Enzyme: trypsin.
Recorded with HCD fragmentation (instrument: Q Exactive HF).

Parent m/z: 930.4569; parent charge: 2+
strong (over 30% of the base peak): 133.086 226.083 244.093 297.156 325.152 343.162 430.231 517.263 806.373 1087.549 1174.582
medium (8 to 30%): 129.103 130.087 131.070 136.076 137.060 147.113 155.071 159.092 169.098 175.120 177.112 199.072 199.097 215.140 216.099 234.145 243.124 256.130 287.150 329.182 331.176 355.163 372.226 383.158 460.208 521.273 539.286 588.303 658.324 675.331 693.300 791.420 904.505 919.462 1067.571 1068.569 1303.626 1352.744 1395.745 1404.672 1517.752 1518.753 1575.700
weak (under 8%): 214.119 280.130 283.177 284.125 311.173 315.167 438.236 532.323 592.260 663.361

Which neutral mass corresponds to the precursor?
That works out to 1858.899 Da: (m/z − 1.00728) × 2.

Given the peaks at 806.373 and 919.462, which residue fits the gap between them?
The observed gap, 113.089, agrees with the residue mass of leucine or isoleucine (L/I), 113.084.

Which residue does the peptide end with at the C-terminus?
Residue: lysine (K).

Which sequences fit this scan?
1. ENVLTQ[+0.9840]SPAIMSASPGEK, probability 99%

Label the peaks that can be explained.
147.113,y1
430.231,y4
517.263,y5
588.303,y6
675.331,y7
806.373,y8
919.462,y9
1087.549,y11
1174.582,y12
1303.626,y13
1404.672,y14
1517.752,y15
244.093,b2
343.162,b3
129.103,y1-18
130.087,y1-17
226.083,b2-18
325.152,b3-18
438.236,b4-18
539.286,b5-18
216.099,a2
315.167,a3
169.098,internal PA
214.119,internal NV
215.140,internal LT
256.130,internal SPA
284.125,internal PGE
1518.753,y15 iso1